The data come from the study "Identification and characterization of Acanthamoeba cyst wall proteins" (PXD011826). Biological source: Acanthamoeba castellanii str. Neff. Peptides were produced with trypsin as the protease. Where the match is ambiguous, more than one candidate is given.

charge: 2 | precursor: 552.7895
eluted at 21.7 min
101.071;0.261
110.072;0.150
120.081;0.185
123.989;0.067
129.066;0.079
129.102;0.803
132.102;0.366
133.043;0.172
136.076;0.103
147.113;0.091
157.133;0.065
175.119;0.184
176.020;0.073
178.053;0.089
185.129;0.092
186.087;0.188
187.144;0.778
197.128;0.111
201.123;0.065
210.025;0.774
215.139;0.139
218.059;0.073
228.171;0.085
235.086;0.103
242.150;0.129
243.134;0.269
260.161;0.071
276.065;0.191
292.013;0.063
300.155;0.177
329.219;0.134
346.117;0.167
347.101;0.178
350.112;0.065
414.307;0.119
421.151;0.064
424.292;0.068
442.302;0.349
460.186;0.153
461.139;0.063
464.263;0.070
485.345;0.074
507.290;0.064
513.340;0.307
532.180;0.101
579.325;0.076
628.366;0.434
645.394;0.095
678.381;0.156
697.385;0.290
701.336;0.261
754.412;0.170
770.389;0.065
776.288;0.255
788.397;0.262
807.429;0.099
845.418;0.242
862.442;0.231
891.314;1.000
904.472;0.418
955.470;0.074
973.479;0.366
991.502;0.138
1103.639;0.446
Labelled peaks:
132.102 → y1
260.161 → y2
228.171 → b2
329.219 → b3
442.302 → b4
513.340 → b5
628.366 → b6
788.397 → b7
845.418 → b8
973.479 → b9
242.150 → y2-H2O
243.134 → y2-NH3
300.155 → y3-NH3
460.186 → y4-NH3
424.292 → b4-H2O
770.389 → b7-H2O
955.470 → b9-H2O
414.307 → a4
485.345 → a5
346.117 → int(C[+57.0215]GQ)
347.101 → int(ADC[+57.0215])
101.071 → imm(Q)
133.043 → imm(C(cam))
Proposed peptide: KVTIADC[+57.0215]GQL, probability 0.99
Modified residues: carbamidomethylation on C7
Calculated monoisotopic mass: 1103.5645 Da
Share of listed intensity explained: 35%
Protein match: Peptidyl-prolyl cis-trans isomerase (ACA1_215460, L8GQ45)
Organism: Acanthamoeba castellanii
Measured neutral mass: 1103.564 Da